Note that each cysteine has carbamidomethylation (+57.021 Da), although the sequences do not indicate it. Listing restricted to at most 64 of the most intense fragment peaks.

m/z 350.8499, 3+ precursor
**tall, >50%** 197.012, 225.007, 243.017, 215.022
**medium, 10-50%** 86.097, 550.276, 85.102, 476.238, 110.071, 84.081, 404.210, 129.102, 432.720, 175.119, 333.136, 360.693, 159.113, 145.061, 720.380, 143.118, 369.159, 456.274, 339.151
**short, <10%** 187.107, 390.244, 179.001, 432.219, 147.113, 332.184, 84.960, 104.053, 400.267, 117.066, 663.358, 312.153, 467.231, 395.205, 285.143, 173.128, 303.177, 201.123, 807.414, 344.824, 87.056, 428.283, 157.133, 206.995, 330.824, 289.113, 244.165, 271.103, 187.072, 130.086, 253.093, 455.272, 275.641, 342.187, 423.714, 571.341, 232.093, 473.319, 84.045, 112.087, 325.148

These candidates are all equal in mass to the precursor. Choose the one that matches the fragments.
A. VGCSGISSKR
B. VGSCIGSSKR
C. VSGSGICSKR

C, namely VSGSGICSKR. b and y ions with a match: 3 for A, 5 for B and 13 for C.

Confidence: 99%
Fragment assignments: {"y1": 175.119, "y3": 390.244, "y4": 550.276, "y4++": 275.641, "y5": 663.358, "y5++": 332.184, "y6": 720.380, "y6++": 360.693, "y7": 807.414, "y7++": 404.210, "y8++": 432.720, "y9++": 476.238, "b2": 187.107, "y7-H2O++": 395.205, "y8-H2O++": 423.714, "y9-H2O++": 467.231, "a2": 159.113, "internal SGS": 232.093, "internal SGSG": 289.113, "imm(K-NH3)": 84.081, "imm(L/I)": 86.097, "imm(R-NH3)": 112.087}